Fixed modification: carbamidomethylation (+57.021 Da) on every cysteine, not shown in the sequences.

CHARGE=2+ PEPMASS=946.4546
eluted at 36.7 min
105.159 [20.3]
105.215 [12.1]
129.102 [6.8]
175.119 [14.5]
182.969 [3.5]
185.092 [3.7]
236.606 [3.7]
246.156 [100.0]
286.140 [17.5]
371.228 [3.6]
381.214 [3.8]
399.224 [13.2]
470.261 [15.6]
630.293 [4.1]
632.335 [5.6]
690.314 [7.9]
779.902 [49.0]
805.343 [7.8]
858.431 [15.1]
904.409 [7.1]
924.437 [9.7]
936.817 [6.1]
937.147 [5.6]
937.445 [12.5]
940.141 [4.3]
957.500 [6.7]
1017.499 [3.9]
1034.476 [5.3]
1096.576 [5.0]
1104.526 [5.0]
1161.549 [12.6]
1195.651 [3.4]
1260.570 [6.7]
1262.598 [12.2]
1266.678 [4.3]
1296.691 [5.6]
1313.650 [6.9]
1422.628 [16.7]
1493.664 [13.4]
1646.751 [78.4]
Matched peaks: 175.12: y1, 246.16: y2, 286.14: int VAD, 632.34: y6, 779.90: y14++, 858.43: y8, 937.45: p-H2O++, 957.50: y9, 1034.48: b9, 1096.58: y10-NH3, 1195.65: y11-NH3, 1260.57: b11, 1296.69: y12-NH3, 1646.75: b15
Candidates, best first:
1) SMDNMTVRVPETVADAR [90%]
Modified residues: none
Formula: C76H130N24O28S2
Monoisotopic mass: 1890.8928 Da
Precursor mass error: +1.0 ppm
Intensity explained: 60%
Cleavages seen: 6 of 16
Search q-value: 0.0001
Species: Homo sapiens

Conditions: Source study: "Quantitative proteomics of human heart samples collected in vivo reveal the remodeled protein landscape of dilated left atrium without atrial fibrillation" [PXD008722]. Sample: Homo sapiens. Sample details: material: right atrium biopsy; clinical group: mitral valve regurgitation; fraction: 8. Proteins were subjected to digestion with trypsin. Instrument used: Q Exactive. Fragmentation used: HCD.